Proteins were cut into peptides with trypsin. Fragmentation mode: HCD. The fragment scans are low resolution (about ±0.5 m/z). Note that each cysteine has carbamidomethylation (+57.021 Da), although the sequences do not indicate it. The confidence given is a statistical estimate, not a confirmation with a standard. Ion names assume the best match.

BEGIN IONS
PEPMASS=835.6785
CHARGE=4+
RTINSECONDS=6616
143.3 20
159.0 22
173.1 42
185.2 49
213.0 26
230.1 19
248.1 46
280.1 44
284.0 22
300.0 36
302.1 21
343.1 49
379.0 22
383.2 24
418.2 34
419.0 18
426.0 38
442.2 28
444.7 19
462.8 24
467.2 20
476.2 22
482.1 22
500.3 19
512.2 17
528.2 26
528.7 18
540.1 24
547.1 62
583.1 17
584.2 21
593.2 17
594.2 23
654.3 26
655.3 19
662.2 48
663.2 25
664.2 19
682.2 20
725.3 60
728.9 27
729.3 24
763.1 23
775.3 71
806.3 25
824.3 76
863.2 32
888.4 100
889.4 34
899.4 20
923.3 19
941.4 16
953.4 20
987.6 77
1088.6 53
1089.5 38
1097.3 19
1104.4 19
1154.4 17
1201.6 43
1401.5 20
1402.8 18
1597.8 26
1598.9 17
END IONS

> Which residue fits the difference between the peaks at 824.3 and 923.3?
Gap 99.0: valine (V), residue mass 99.1.

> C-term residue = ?
That is lysine (K).

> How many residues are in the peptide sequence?
Length: 33 residues.

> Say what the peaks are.
143.3 (b2) | 230.1 (b3) | 248.1 (y2) | 442.2 (b5) | 444.7 (y8 2+) | 476.2 (y4) | 547.1 (y5) | 662.2 (y6) | 663.2 (y6 isotope) | 725.3 (b8) | 775.3 (y7) | 806.3 (b9-H2O) | 824.3 (b9) | 888.4 (y8) | 889.4 (y8 isotope) | 923.3 (b10) | 987.6 (y9) | 1088.6 (y10) | 1089.5 (y10 isotope) | 1097.3 (b12) | 1201.6 (y11) | 1401.5 (y27 2+ or y13) | 1597.8 (y15) | 1598.9 (y15 isotope)

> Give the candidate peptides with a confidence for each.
{"AASPDPGEVVSSVCAADEPVTVLTVILDADLTK": "high, 99%"}